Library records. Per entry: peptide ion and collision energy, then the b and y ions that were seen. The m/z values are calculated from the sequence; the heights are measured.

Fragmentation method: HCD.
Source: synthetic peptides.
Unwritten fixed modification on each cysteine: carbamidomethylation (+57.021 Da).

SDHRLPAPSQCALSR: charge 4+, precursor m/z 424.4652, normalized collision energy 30
```text
175.119 0.42 y1
188.121 0.03 y3++
262.151 0.51 y2
375.235 1.00 y3
389.204 0.65 b7++
437.730 0.20 b8++
446.272 0.58 y4
481.246 0.42 b9++
496.226 0.05 b4
545.275 0.20 b10++
606.303 0.37 y5
609.310 0.18 b5
625.291 0.04 b11++
678.364 0.04 y12++
777.400 0.54 b7
```

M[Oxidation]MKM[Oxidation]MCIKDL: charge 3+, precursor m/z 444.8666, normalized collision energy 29
```text
132.102 1.00 y1
247.129 0.34 y2
277.610 0.13 b4++
279.083 0.12 b2
324.673 0.09 y5++
375.224 0.77 y3
407.178 0.29 b3
488.308 0.58 y4
527.758 0.56 y8++
554.214 0.25 b4
593.279 0.29 y9++
601.249 0.20 b9++
648.339 0.59 y5
685.254 0.17 b5
779.379 0.15 y6
926.414 0.09 y7
```

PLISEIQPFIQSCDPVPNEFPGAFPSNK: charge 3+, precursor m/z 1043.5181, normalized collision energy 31
```text
147.113 0.05 y1
211.144 0.30 b2
261.156 0.15 y2
324.228 0.17 b3
348.188 0.07 y3
409.214 0.14 y8++
411.260 0.05 b4
445.241 0.92 y4
540.303 0.32 b5
592.309 0.30 y5
652.817 0.27 y12++
663.346 0.06 y6
720.367 0.05 y7
781.445 0.53 b7
817.420 1.00 y8
964.489 0.17 y9
1025.567 0.14 b9
1138.651 0.14 b10
1207.574 0.06 y11
1304.627 0.71 y12
1500.748 0.08 y14
```

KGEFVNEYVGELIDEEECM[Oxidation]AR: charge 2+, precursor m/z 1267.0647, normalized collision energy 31
```text
175.119 0.31 y1
186.124 0.05 b2
246.156 0.07 y2
315.166 0.38 b3
462.235 0.39 b4
553.222 0.14 y4
561.303 0.80 b5
675.346 0.30 b6
682.265 0.19 y5
804.389 0.46 b7
811.307 0.17 y6
940.350 0.55 y7
967.452 0.57 b8
1055.377 0.35 y8
1066.520 0.82 b9
1123.542 0.14 b10
1168.461 0.29 y9
1252.584 0.29 b11
1281.545 0.31 y10
1365.668 0.15 b12
1410.588 0.18 y11
1467.609 1.00 y12
1478.753 0.21 b13
1566.677 0.40 y13
1593.780 0.23 b14
1729.741 0.30 y14
1858.783 0.09 y15
1972.826 0.10 y16
```